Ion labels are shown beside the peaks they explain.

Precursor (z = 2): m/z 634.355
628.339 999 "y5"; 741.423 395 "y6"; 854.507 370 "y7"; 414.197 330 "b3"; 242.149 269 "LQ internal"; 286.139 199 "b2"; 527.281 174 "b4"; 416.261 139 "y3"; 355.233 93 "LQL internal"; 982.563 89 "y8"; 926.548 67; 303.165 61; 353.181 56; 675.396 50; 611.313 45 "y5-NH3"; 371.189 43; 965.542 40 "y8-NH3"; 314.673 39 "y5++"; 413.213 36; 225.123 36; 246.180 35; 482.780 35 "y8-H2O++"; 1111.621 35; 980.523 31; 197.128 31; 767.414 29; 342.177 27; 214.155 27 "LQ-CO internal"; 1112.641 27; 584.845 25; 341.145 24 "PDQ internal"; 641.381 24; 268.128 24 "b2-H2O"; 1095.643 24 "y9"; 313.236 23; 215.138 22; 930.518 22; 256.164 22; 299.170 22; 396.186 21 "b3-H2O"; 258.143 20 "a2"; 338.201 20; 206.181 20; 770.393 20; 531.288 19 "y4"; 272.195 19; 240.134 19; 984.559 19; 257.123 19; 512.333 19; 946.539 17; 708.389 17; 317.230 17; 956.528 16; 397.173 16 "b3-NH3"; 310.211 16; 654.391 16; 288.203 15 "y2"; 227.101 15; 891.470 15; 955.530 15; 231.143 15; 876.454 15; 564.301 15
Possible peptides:
* (carb)-ELQLIPDQLR (confident)
Monoisotopic mass: 1266.6932 Da; Explained intensity: 76%; Bond coverage: 8 of 9; Source protein: Nuclear pore complex protein Nup88 (NUP88, Q99567); Taxon: Homo sapiens; Neutral mass: 1266.695 Da; Order not fixed by the main ion series: L9-R10

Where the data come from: The sample derives from Homo sapiens. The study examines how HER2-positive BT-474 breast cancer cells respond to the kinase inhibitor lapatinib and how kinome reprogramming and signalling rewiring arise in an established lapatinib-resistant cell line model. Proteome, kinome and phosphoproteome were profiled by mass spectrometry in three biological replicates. Recorded for this sample: strain: BT-474; material: cultured breast cancer cells; extract: full proteome, hydrophilic strong anion exchange fractionation; fraction: 9. Proteolytic enzyme: trypsin. Acquired with HCD fragmentation.